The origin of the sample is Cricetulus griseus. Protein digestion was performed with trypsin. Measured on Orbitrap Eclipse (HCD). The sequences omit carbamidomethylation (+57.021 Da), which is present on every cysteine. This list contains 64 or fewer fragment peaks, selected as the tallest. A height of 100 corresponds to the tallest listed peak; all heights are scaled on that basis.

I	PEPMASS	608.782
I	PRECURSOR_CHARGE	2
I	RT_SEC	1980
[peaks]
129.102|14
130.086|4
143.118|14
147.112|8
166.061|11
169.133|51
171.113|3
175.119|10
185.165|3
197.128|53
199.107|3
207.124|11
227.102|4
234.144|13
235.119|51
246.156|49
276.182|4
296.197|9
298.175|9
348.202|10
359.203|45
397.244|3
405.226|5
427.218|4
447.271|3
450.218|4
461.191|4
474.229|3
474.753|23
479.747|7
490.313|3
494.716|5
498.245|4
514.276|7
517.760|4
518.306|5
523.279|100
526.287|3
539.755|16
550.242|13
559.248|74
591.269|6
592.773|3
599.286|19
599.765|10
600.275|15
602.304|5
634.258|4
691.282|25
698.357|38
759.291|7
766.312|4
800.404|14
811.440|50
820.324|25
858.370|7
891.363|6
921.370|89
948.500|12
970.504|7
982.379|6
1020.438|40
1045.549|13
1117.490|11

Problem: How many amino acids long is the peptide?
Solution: A total of 11 residues.

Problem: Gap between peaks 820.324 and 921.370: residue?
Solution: Delta = 101.046; match: threonine (T) (residue mass 101.048).

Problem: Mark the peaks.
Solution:
175.119 y1 +R
359.203 y3 +PS
474.229 y4 +D
634.258 y5 +C
691.282 y6 +G
820.324 y7 +E
921.370 y8 +T
461.191 y8(2+)
1020.438 y9 +V
1117.490 y10 +P
559.248 y10(2+)
197.128 b2 +VP
296.197 b3 +V
397.244 b4 +T
526.287 b5 +E
858.370 b8 +GCD
550.242 y10-H2O(2+)
169.133 a2
600.275 p-NH3(2+)
298.175 int PVT
427.218 int PVTE

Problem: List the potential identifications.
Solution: VPVTEGCDPSR
Probability correct: 99%
Also possible: n/a
Likely interfering peptide: GIPHLVTHDAR, charge 2, m/z 608.33; its peaks: b2 171.113, y2 246.156, b4 405.226, b5 518.306, y5 599.286, y6 698.357, y7 811.440, y8 948.500, b9 970.504, y9 1045.549